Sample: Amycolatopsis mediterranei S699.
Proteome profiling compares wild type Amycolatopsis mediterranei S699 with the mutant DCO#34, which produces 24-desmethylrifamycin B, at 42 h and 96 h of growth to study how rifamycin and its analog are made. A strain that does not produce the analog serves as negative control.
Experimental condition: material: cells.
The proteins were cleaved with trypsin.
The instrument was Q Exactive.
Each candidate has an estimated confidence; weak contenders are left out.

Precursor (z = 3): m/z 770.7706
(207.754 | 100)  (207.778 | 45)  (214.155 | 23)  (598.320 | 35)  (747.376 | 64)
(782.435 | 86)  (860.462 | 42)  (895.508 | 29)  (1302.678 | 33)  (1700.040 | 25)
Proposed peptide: [Carbamidomethyl]-AILQDIAILTGGQVISEDVGLK (speculative, 20%); else AILQD[Carbamidomethyl]IAILTGGQVISEDVGLK (speculative, 15%)
Assigned peaks for the first candidate:
214.155  a2
598.320  b5
747.376  y7
782.435  b7
860.462  y8
895.508  b8
1302.678  y13